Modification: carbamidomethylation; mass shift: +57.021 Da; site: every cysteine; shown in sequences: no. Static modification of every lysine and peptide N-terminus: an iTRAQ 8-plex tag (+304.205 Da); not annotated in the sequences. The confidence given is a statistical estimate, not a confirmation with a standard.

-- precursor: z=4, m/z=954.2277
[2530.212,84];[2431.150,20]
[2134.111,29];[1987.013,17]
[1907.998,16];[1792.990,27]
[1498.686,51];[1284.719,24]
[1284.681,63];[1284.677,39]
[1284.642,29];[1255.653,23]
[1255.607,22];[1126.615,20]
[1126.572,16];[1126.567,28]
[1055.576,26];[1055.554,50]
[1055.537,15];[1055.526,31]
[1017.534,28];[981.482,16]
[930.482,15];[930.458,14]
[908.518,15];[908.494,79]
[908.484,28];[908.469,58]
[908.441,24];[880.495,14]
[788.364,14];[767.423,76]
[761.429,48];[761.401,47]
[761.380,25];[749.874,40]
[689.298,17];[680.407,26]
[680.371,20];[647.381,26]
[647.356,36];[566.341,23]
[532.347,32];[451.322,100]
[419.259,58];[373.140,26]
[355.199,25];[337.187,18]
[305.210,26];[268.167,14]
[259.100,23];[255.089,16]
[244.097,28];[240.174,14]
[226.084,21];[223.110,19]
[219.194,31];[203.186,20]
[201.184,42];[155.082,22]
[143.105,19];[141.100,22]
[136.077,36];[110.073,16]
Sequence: NIDNFFAENEMLAFSM(+15.99)HVVPGISYSNDK
Probability correct: 0.50
Alternative assignments: NIDNFFAENEM(+15.99)LAFSMHVVPGISYSNDK (0.45)
Source protein: Catalase (Ahy_A08g037744, A0A445BRP0)
Protein positions: 311-338
Organism: Arachis hypogaea
Neutral mass: 3812.882 Da
Ion assignments (first sequence):
* 110.073 = Imm-H
* 136.077 = Imm-Y
* 155.082 = int PG
* 268.167 = int PGI
* 355.199 = int PGIS
* 419.259 = b1
* 451.322 = y1
* 532.347 = b2
* 566.341 = y2
* 647.356 = b3
* 761.401 = b4
* 767.423 = y4
* 908.484 = b5
* 930.482 = y5
* 1017.534 = y6
* 1055.554 = b6
* 1126.572 = b7
* 1255.607 = b8
* 1284.677 = y9
* 1498.686 = b10
* 2431.150 = b18
* 2530.212 = b19

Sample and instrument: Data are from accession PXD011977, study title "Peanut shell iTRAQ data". Material from Arachis hypogaea was analysed. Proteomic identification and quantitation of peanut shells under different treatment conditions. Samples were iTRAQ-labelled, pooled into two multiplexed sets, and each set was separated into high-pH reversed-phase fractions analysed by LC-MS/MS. The peptides come from proteins digested with trypsin. Tandem mass spectra were obtained on TripleTOF 5600.